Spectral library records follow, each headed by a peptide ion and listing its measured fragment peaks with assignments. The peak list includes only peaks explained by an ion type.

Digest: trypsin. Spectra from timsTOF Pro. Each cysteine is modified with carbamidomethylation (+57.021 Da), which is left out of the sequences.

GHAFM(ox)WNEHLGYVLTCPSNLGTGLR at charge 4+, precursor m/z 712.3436
345.226 6 y_3
486.262 6 y_5-NH3
503.290 42 y_5
560.231 13 b_5
563.728 15 b_9++
616.381 21 y_6
639.772 6 b_11-H2O++
730.309 12 b_12++
730.417 22 y_7
746.298 7 b_6
800.433 7 y_8-NH3
817.448 30 y_8
836.379 14 b_14++
877.908 23 b_15-H2O++
896.481 6 y_9-H2O
914.505 100 y_9
1239.529 10 b_10
1441.606 11 b_12-H2O
1558.695 67 b_13
1772.812 23 b_15
Confidence: high, 98%